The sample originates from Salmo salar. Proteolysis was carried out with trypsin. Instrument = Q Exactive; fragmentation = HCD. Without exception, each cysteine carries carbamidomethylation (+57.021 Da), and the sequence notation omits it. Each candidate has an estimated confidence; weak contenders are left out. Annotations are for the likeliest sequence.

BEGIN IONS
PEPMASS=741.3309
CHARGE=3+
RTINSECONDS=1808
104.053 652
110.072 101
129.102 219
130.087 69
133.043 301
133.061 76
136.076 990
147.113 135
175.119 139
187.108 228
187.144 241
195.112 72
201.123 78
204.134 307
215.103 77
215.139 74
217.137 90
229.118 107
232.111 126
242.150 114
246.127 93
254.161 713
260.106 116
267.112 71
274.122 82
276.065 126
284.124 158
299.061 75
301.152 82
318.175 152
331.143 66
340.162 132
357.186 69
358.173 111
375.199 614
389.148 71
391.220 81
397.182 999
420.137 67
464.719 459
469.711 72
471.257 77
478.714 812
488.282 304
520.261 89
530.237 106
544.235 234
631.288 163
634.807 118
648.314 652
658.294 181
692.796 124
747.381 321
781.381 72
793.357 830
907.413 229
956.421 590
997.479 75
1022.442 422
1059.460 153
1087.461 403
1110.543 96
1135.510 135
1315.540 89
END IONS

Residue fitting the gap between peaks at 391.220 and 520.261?
Here the gap is 129.041, a match for glutamate (E) with its residue mass of 129.043.

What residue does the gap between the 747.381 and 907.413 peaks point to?
Spacing 160.032 -> cysteine (C) with carbamidomethylation, residue mass 160.031.

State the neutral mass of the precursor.
Computed: 2220.971 Da. Method: (m/z − 1.00728) × 3.

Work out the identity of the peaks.
147.113 y1 +K, 204.134 y2 +G, 318.175 y3 +N, 375.199 y4 +G, 488.282 y5 +L, 648.314 y6 +C, 747.381 y7 +V, 907.413 y8 +C, 1022.442 y9 +D, 254.161 b2 +RP, 391.220 b3 +H, 520.261 b4 +E, 793.357 b7 +TGD, 397.182 b7 2+, 956.421 b8 +Y, 478.714 b8 2+, 1087.461 b9 +M, 544.235 b9 2+, 658.294 b11 2+ +LD, 129.102 y1-H2O, 130.087 y1-NH3, 187.108 y2-NH3, 301.152 y3-NH3, 357.186 y4-H2O, 358.173 y4-NH3, 471.257 y5-NH3, 631.288 y6-NH3, 469.711 b8-H2O 2+, 201.123 internal-LD-CO, 229.118 internal-LD, 232.111 internal-CV-CO, 246.127 internal-CL-CO, 260.106 internal-CV, 274.122 internal-CL, 276.065 internal-DC, 331.143 internal-CLG, 389.148 internal-LDC, 420.137 internal-CVC, 104.053 immonium M, 110.072 immonium H, 133.043 immonium C(cam), 136.076 immonium Y

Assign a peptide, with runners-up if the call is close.
RPHETGDYMLDCVCLGNGK
Confidence in the match: confident